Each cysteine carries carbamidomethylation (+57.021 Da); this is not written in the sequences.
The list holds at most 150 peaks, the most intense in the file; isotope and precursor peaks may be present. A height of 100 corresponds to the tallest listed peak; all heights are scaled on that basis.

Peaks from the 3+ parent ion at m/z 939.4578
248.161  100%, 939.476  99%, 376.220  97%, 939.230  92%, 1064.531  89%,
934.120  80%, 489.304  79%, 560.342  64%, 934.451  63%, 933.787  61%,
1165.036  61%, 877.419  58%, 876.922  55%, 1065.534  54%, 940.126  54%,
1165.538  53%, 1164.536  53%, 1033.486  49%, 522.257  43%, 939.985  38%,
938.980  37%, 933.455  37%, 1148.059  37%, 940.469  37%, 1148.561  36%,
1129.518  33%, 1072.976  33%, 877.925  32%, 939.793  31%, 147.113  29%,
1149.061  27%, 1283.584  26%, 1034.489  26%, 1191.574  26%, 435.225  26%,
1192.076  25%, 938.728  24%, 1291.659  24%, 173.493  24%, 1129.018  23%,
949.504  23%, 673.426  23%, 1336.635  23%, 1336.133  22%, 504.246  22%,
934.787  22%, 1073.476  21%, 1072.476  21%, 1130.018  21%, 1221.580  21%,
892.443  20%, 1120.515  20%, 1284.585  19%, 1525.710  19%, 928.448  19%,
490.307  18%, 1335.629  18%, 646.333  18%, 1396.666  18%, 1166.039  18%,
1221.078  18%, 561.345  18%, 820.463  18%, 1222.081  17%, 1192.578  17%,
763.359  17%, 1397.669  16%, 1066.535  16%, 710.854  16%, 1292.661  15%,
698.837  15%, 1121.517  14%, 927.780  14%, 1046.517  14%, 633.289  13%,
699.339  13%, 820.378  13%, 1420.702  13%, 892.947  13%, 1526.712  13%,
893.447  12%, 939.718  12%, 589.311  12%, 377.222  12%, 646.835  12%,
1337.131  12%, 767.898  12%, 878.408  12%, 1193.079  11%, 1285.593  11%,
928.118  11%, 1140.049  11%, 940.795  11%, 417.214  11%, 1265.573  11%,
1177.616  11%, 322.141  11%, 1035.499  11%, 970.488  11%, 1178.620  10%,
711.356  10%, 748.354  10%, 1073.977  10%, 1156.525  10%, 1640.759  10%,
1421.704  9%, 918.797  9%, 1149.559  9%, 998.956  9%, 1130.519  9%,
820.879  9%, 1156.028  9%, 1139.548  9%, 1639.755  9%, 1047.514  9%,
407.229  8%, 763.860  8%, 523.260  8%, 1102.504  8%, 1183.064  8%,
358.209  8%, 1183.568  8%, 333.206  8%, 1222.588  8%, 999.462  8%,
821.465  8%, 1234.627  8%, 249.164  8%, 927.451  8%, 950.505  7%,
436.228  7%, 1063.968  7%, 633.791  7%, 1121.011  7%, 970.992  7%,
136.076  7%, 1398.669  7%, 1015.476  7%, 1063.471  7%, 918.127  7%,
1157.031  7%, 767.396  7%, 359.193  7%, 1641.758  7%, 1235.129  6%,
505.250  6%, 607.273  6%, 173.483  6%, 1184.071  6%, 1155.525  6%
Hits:
1. YGTISPEEGVSYLENLDEM[Oxidation]IALQTK (prob. 98%)
Mods: oxidation on M19; Formula: C123H194N28O45S; Precursor mass error: +1.5 ppm; Protein's organism: Homo sapiens; Observed mass: 2815.352 Da
Ions assigned: y1 = 147.113, y2 = 248.161, y3 = 376.220, y4 = 489.304, y5 = 560.342, y6 = 673.426, y7 = 820.463, y8 = 949.504, y9 = 1064.531, y10 = 1177.616, y10^2 = 589.311, y11 = 1291.659, y11^2 = 646.333, y12 = 1420.702, y12^2 = 710.854, y13^2 = 767.396, y15^2 = 892.443, y17^2 = 970.488, y20^2 = 1148.059, y21^2 = 1191.574, b3 = 322.141, b4 = 435.225, b5 = 522.257, b7 = 748.354, b10 = 1033.486, b11 = 1120.515, b12 = 1283.584, b13 = 1396.666, b14 = 1525.710, b15 = 1639.755, y3-H2O = 358.209, y3-NH3 = 359.193, y9-H2O = 1046.517, y20-NH3^2 = 1139.548, y21-NH3^2 = 1183.064, b4-H2O = 417.214, b5-H2O = 504.246, b10-H2O = 1015.476, b11-H2O = 1102.504, b12-H2O = 1265.573, a4 = 407.229, precursor-CH4SO^3 = 918.127, precursor-H2O^3 = 933.455, immonium Y = 136.076, y2 isotope = 249.164, y3 isotope = 377.222, b4 isotope = 436.228, y4 isotope = 490.307, b5-H2O isotope = 505.250, b5 isotope = 523.260, y5 isotope = 561.345, y11^2 isotope = 646.835, y12^2 isotope = 711.356, y13^2 isotope = 767.898, y7 isotope = 821.465, y15^2 isotope = 892.947, y15^2 2nd isotope = 893.447, precursor-H2O^3 isotope = 933.787, precursor-H2O^3 2nd isotope = 934.120, precursor-H2O^3 3rd isotope = 934.451, y8 isotope = 950.505, y17^2 isotope = 970.992, b10 isotope = 1034.489, b10 2nd isotope = 1035.499, y9-H2O isotope = 1047.514, y9 isotope = 1065.534, y9 2nd isotope = 1066.535, b11 isotope = 1121.517, y20-NH3^2 isotope = 1140.049, y20^2 isotope = 1148.561, y20^2 2nd isotope = 1149.061, y20^2 3rd isotope = 1149.559, y10 isotope = 1178.620, y21-NH3^2 isotope = 1183.568, y21-NH3^2 2nd isotope = 1184.071, y21^2 isotope = 1192.076, y21^2 2nd isotope = 1192.578, y21^2 3rd isotope = 1193.079, b12 isotope = 1284.585, b12 2nd isotope = 1285.593, y11 isotope = 1292.661, b13 isotope = 1397.669, b13 2nd isotope = 1398.669, y12 isotope = 1421.704, b14 isotope = 1526.712, b15 isotope = 1640.759, b15 2nd isotope = 1641.758

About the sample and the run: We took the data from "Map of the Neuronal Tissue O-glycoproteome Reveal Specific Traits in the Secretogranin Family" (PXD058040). The sample material stems from Homo sapiens. Digestion protease: trypsin. Setup: Orbitrap Fusion, HCD.